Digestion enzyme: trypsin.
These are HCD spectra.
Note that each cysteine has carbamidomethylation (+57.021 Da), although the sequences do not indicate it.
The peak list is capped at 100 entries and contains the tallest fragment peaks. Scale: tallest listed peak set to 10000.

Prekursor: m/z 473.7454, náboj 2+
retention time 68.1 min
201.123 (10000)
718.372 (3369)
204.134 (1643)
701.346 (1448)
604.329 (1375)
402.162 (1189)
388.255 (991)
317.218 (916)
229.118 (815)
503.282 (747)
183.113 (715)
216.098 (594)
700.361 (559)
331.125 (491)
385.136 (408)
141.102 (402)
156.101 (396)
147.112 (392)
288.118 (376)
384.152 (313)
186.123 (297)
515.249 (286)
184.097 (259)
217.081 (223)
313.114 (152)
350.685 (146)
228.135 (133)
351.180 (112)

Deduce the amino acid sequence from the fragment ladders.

The precursor, m/z 473.7454 with charge state 2+, has neutral mass 945.476 Da.

y series (read from the C-terminus; start 19.018, water plus a proton):
y1 147.112: +128.094 = K
y2 204.134: +57.022 = G
y3 317.218: +113.084 = L/I
y4 388.255: +71.037 = A
y5 503.282: +115.027 = D
y6 604.329: +101.047 = T
y7 718.372: +114.043 = N
Step from the last y ion to MH+: 228.11 = maybe D + L/I, or E + V, or M + P; order not shown

Combined: (228.11 Da)NTDALGK. These steps give only the mass of each gap. I and L are not distinguished.

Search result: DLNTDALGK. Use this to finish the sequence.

- DL: calculated 228.111, observed 228.11
Its calculated mass is 945.477 Da, and the precursor gives 945.476.

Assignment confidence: very strong, 99%
Matched peaks: y1 (147.11); y2 (204.13); y3 (317.22); y4 (388.26); y5 (503.28); y6 (604.33); y7 (718.37); b2 (229.12); y2-H2O (186.12); y7-H2O (700.36); y7-NH3 (701.35); y7-H2O++ (350.69); y7-NH3++ (351.18); a2 (201.12); int(NT) (216.10); int(TD) (217.08); int(LN) (228.14); int(TDA) (288.12); int(NTD-H2O) (313.11); int(NTD) (331.13); int(NTDA) (402.16)